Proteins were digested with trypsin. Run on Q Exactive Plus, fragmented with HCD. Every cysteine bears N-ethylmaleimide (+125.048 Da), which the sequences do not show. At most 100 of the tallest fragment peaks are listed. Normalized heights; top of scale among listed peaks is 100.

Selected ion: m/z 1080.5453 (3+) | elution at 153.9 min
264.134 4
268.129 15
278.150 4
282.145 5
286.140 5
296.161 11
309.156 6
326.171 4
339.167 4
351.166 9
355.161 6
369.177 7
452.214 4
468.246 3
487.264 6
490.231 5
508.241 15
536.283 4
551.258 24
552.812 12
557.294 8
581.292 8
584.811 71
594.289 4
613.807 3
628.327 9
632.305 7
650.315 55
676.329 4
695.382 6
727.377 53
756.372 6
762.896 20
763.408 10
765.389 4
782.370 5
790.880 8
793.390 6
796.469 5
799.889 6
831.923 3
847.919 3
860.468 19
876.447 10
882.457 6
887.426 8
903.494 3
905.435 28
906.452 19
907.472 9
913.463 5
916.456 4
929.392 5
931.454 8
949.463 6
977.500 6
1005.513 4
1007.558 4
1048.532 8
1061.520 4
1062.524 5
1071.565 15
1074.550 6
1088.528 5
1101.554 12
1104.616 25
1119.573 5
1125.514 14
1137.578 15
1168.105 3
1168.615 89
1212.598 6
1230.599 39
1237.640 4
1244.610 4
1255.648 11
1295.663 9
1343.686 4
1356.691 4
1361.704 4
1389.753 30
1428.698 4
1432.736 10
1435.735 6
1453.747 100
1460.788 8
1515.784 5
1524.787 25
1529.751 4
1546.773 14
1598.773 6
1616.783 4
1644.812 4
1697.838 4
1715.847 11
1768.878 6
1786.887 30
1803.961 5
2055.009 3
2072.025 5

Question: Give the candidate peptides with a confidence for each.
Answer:
1. AAPDPPTPGTPVEPTTSVAPTSPPNPLVTQM(ox)R, very high

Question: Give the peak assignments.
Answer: [(264.13, "int(SPP-H2O)"), (268.13, "int(PTS-H2O)"), (278.15, "int(PPT-H2O)"), (282.15, "int(SPP)"), (286.14, "int(PTS)"), (296.16, "int(PPT)"), (309.16, "int(PPN)"), (326.17, "int(PVE)"), (355.16, "b4"), (452.21, "b5"), (487.26, "y4-CH4SO"), (508.24, "int(PDPPT)"), (536.28, "y9(2+)"), (551.26, "y4"), (552.81, "y10-CH4SO(2+)"), (557.29, "int(PTTSVA)"), (581.29, "int(PGTPVE)"), (584.81, "y10(2+)"), (594.29, "int(PTSPPN)"), (628.33, "y11(2+)"), (632.31, "b7-H2O"), (650.32, "b7"), (695.38, "y13-CH4SO(2+)"), (727.38, "y13(2+)"), (762.90, "y14(2+)"), (763.41, "y6"), (796.47, "y7-CH4SO"), (860.47, "y7"), (887.43, "b10-H2O"), (905.44, "b10"), (1005.51, "y19(2+)"), (1007.56, "y9-CH4SO"), (1061.52, "y20-NH3(2+)"), (1071.57, "y9"), (1074.55, "p-H2O(3+)"), (1101.55, "b12"), (1104.62, "y10-CH4SO"), (1119.57, "y21(2+)"), (1168.11, "y22(2+)"), (1168.62, "y10"), (1212.60, "b13-H2O"), (1230.60, "b13"), (1237.64, "y11-H2O"), (1255.65, "y11"), (1295.66, "y25(2+)"), (1356.69, "y12"), (1389.75, "y13-CH4SO"), (1428.70, "b15"), (1435.74, "y13-H2O"), (1453.75, "y13"), (1460.79, "y14-CH4SO"), (1524.79, "y14"), (1529.75, "b16"), (1598.77, "b17-H2O"), (1616.78, "b17"), (1697.84, "b18-H2O"), (1715.85, "b18"), (1768.88, "b19-H2O"), (1786.89, "b19"), (2072.03, "b22")]

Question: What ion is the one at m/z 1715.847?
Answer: m/z 1715.847 is labelled b18, which refers to the first 18 residues (AAPDPPTPGTPVEPTTSV), charge 1+.